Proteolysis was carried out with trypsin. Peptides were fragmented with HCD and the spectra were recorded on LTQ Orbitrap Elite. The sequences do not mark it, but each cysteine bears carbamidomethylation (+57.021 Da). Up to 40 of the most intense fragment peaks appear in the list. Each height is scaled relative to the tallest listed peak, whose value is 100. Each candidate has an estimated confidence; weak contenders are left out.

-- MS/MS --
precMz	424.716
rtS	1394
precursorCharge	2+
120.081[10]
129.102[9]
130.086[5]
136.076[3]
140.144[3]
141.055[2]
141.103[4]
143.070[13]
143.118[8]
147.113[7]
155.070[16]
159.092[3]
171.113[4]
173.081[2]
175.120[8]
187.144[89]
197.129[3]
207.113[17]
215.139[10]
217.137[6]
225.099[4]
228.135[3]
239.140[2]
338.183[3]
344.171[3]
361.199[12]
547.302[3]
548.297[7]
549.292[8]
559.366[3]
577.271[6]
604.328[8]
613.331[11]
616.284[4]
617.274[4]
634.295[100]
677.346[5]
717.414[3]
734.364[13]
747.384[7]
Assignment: TLGSEWR (near certain)
Mods: none; Monoisotopic mass: 847.4188 Da; Share of listed intensity explained: 60%; Bond coverage: 5 of 6; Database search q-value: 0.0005; Residues whose order the peaks leave open: S4-E5
Peak assignments: 175.120 (y_1 +R), 361.199 (y_2 +W), 577.271 (y_4 +SE), 634.295 (y_5 +G), 747.384 (y_6 +L), 215.139 (b_2 +TL), 344.171 (y_2-NH3), 616.284 (y_5-H2O), 617.274 (y_5-NH3), 197.129 (b_2-H2O), 187.144 (a_2), 143.118 (int. LG-CO), 171.113 (int. LG), 159.092 (Imm-W)